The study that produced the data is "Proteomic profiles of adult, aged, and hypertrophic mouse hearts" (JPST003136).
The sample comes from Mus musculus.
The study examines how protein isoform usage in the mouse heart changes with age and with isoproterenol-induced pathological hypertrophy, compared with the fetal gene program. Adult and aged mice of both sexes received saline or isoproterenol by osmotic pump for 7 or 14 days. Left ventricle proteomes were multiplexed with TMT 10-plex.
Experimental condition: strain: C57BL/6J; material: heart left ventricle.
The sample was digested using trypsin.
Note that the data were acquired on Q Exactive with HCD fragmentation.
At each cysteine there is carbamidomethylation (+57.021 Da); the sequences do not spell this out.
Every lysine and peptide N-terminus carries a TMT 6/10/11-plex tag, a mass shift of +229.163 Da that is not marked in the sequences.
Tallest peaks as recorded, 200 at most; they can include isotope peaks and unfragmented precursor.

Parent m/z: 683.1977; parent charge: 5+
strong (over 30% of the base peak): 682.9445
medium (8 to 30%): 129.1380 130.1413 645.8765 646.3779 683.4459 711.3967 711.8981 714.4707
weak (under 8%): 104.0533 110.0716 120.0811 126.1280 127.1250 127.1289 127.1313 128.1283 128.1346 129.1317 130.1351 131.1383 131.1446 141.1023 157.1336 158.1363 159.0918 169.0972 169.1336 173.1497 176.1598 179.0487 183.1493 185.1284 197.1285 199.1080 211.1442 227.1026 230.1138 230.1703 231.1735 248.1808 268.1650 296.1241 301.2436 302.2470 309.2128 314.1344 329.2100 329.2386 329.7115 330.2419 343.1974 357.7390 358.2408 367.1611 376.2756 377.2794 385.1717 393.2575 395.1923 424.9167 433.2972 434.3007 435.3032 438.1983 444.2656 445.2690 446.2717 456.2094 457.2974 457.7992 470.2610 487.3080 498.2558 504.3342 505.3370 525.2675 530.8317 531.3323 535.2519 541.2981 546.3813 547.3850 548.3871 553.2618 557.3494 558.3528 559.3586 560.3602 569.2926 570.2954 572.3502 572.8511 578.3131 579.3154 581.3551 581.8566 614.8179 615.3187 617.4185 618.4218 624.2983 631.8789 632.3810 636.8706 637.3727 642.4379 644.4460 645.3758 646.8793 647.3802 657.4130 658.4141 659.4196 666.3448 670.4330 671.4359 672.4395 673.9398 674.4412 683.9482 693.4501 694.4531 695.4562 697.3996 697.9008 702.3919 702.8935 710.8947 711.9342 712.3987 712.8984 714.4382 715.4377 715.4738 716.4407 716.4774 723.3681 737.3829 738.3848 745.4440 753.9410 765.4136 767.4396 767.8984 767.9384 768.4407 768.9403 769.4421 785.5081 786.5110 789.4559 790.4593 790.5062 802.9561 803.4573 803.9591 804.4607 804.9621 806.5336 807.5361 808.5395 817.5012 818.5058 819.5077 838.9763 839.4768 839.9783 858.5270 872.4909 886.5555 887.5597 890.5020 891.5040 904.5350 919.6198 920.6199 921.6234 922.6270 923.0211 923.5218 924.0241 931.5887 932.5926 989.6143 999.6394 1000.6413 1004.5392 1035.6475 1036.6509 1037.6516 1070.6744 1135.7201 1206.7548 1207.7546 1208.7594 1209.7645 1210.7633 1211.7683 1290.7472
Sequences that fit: {"KGPTAFTEMLAAPAPESALAITAPIQK": 0.99}
Modifications: only the fixed ones; Molecular formula: C147[13C]12H262N33[15N]3O43S; Calculated monoisotopic mass: 3410.9456 Da; Mass error: +1.9 ppm; Explained intensity: 50%; Bond coverage: 18 of 26; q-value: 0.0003; Protein: Nascent polypeptide-associated complex subunit alpha, muscle-specific form (Naca, P70670); Residues: 1780-1806; Measured neutral mass: 3410.952 Da
Peak identities:
ion	m/z
Imm-M	104.0533
Imm-F	120.0811
reporter	126.1280
reporter	127.1250
reporter	127.1289
reporter	127.1313
reporter	128.1283
reporter	128.1346
reporter	129.1317
reporter	129.1380
reporter	130.1351
reporter	130.1413
reporter	131.1383
reporter	131.1446
int. AP-CO	141.1023
int. LA-CO	157.1336
int. LA-CO M+1	158.1363
int. AP	169.0972
int. PI-CO	183.1493
int. LA	185.1284
int. PT	199.1080
int. PI	211.1442
int. PE	227.1026
tag ion	230.1703
tag ion M+1	231.1735
int. PES-H2O	296.1241
y3^2+	309.2128
int. PES	314.1344
int. SALA	343.1974
y4^2+	357.7390
y4^2+ M+1	358.2408
y1	376.2756
y1 M+1	377.2794
int. APES	385.1717
y5^2+	393.2575
int. PAPE	395.1923
b5^2+	457.2974
b5^2+ M+1	457.7992
y2-NH3	487.3080
int. PESAL	498.2558
y2	504.3342
y2 M+1	505.3370
b6^2+	530.8317
b6^2+ M+1	531.3323
int. PAPESA	553.2618
int. PESALA	569.2926
int. PESALA M+1	570.2954
b7-H2O^2+	572.3502
b7-H2O^2+ M+1	572.8511
b7^2+	581.3551
b7^2+ M+1	581.8566
y3	617.4185
y3 M+1	618.4218
b8-H2O^2+	636.8706
b8-H2O^2+ M+1	637.3727
b2	644.4460
b8^2+	645.8765
b8^2+ M+1	646.3779
b8^2+ M+2	646.8793
b8^2+ M+3	647.3802
b9-H2O^2+	702.3919
b9-H2O^2+ M+1	702.8935
b9^2+	711.3967
b9^2+ M+1	711.8981
b9^2+ M+2	712.3987
b9^2+ M+3	712.8984
y4	714.4707
y4 M+1	715.4738
y4 M+2	716.4774
b10^2+	767.9384
b10^2+ M+1	768.4407
b10^2+ M+2	768.9403
b10^2+ M+3	769.4421
y5	785.5081
y5 M+1	786.5110
b11^2+	803.4573
b11^2+ M+1	803.9591
b11^2+ M+2	804.4607
b11^2+ M+3	804.9621
b12^2+	838.9763
b12^2+ M+1	839.4768
b12^2+ M+2	839.9783
y6	886.5555
y6 M+1	887.5597
b14^2+	923.0211
b14^2+ M+1	923.5218
b14^2+ M+2	924.0241
y7	999.6394
y7 M+1	1000.6413
y8	1070.6744
b8	1290.7472
Probably mixed in: VDLLFLGK, charge 2, m/z 681.94; its peaks: y2 433.2972, b2 444.2656, y3 546.3813, b3 557.3494, b4 670.4330, y4 693.4501, y5 806.5336, b5 817.5012, y6 919.6198